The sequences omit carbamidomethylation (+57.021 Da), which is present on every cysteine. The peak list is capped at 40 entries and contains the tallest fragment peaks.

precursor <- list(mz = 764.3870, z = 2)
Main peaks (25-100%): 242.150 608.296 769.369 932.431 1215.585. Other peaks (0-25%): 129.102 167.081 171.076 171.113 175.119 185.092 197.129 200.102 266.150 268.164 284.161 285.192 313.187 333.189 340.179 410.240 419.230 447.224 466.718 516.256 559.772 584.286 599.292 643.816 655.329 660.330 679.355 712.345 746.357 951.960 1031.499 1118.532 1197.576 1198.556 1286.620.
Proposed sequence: LGAAPSVYGGAGGHGTR
Confidence: secure
Not ruled out: nothing close
Molecular formula: C65H102N22O21; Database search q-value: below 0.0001; Organism: Mus musculus; Observed mass: 1526.759 Da
What each peak is: [(1215.585, "y13"), (932.431, "y10"), (608.296, "y13^2+"), (242.150, "b3"), (769.369, "y9"), (1118.532, "y12"), (285.192, "a4"), (171.113, "b2"), (712.345, "y8"), (1031.499, "y11"), (584.286, "y6"), (313.187, "b4"), (266.150, "internal-PSV-18"), (284.161, "internal-PSV"), (185.092, "internal-PS"), (643.816, "y14^2+"), (200.102, "internal-GAA"), (167.081, "internal-PS-18"), (1198.556, "y13-17"), (466.718, "y10^2+"), (175.119, "y1"), (333.189, "y3"), (599.292, "y13-18^2+"), (655.329, "y7"), (516.256, "y11^2+"), (410.240, "b5"), (1286.620, "y14"), (559.772, "y12^2+"), (1197.576, "y13-18"), (447.224, "internal-PSVY")]

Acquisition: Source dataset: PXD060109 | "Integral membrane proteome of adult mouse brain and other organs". Material from Mus musculus was analysed. Experimental condition: genotype: wild type; material: bladder; extract: integral membrane fraction (carbonate-extracted); time: adult. Digested with trypsin.